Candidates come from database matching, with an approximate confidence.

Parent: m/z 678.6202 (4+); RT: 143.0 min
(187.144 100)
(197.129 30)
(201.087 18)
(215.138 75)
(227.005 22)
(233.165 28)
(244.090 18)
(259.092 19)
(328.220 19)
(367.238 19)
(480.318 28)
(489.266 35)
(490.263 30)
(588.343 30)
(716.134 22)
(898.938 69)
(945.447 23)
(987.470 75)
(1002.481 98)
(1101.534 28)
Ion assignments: 489.27 -> y4 | 588.34 -> y5 +V | 945.45 -> y8 +NDQ | 1002.48 -> y9 +G | 1101.53 -> y10 +V | 215.14 -> b2 +TL | 328.22 -> b3 +L | 197.13 -> b2-H2O | 187.14 -> a2 | 244.09 -> int DQ | 480.32 -> int PVVAL
Likeliest peptide: TLLFIADDEPVVALLVGNDQVNEVK
Assignment confidence: 90%
Formula: C122H199N29O40
Calculated mass: 2710.4429 Da
Bond coverage: 7 of 24
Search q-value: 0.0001
Protein match: Proline--tRNA ligase (proS, Q8DSJ9)
Position in protein: 318-342
Organism: Streptococcus mutans
Order taken from the database: T1-L2, F4-L15, N18-Q20, N22-K25

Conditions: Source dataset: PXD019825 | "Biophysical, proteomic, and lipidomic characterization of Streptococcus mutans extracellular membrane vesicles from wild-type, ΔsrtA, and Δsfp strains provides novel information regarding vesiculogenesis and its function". The sample was obtained from Streptococcus mutans serotype C. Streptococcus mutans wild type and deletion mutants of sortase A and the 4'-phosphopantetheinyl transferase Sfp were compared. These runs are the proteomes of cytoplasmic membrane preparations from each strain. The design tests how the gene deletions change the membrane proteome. Sample conditions: material: cytoplasmic membrane; medium: Terleckyj defined medium; genotype: srtA deletion. Proteins were subjected to digestion with trypsin. Acquisition instrument: Q Exactive HF.